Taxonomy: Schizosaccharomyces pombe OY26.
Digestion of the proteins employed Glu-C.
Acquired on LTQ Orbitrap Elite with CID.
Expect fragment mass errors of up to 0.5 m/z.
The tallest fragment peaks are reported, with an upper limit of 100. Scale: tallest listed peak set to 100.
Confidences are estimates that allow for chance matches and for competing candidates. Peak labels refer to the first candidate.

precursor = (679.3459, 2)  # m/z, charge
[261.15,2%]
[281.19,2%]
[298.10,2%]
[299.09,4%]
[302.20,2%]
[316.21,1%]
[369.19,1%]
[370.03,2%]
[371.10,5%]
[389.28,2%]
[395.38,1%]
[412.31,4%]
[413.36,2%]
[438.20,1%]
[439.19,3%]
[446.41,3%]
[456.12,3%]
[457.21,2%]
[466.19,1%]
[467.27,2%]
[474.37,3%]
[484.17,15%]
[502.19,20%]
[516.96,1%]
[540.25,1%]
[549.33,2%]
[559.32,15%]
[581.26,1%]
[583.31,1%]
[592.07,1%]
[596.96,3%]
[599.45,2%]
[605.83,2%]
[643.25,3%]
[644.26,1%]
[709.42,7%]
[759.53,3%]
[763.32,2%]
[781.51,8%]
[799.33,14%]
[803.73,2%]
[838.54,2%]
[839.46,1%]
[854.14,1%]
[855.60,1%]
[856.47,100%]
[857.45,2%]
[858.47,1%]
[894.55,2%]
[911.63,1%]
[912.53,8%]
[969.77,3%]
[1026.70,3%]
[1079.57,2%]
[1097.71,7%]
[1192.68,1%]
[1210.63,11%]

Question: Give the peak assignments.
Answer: 261.15 = y2 +LE, 446.41 = y4 +NA, 559.32 = y5 +L, 759.53 = y7 +SI, 856.47 = y8 +P, 969.77 = y9 +L, 302.20 = b3 +DAD, 389.28 = b4 +S, 502.19 = b5 +L, 599.45 = b6 +P, 799.33 = b8 +SI, 912.53 = b9 +L, 1026.70 = b10 +N, 1097.71 = b11 +A, 1210.63 = b12 +L, 371.10 = b4-H2O, 484.17 = b5-H2O, 781.51 = b8-H2O, 1079.57 = b11-H2O, 474.37 = a5, 857.45 = y8 isotope

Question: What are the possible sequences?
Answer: DADSLPSILNALE
Probability correct: 99%

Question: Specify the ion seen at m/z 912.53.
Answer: The ion at m/z 912.53 is b9, corresponding to the first 9 residues (DADSLPSIL), charge 1+.

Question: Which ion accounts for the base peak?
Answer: The ion observed at m/z 856.47 is y8. It represents the last 8 residues (PSILNALE), charge 1+.